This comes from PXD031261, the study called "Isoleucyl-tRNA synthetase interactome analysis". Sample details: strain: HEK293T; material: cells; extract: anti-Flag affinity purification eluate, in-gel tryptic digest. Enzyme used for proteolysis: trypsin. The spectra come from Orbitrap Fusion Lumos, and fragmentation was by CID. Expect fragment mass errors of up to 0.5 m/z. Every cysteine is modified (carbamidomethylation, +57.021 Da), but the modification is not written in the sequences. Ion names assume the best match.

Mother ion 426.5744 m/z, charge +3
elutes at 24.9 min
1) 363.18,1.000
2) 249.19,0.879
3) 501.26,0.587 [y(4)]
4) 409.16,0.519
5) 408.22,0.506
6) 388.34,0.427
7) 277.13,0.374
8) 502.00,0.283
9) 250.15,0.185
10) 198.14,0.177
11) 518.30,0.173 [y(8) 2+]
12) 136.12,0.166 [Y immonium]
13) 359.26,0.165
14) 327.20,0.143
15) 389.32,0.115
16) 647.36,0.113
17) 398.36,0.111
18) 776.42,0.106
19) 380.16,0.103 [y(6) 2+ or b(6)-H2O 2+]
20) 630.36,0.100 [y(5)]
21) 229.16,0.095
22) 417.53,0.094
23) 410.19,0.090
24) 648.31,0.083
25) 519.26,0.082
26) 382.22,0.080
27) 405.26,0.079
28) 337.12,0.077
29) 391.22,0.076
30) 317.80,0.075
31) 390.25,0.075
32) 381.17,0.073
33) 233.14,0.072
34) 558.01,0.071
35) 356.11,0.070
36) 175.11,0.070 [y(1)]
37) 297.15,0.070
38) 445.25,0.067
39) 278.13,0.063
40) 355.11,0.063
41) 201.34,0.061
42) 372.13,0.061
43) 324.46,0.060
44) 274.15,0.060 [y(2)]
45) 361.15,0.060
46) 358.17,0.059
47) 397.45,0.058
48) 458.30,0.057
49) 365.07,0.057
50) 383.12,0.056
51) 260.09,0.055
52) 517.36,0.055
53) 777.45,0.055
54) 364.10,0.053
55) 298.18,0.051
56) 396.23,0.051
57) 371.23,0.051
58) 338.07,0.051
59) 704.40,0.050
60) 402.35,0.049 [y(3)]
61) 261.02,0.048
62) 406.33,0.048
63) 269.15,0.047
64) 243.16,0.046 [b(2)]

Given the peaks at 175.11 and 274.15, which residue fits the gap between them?
A residue mass of 99.07, that of valine (V), matches the observed gap of 99.04.

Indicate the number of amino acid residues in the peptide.
Its length is 10 residues.

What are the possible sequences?
ELYLEEVKVR
Chance of being right: 0.99

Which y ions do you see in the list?
y1, y2, y3, y4, y5 and y8.

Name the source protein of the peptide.
Coiled-coil domain-containing protein 144A (CCDC144A, A2RUR9), residues 1278 to 1287; the same sequence is also encoded elsewhere (other genes: 1).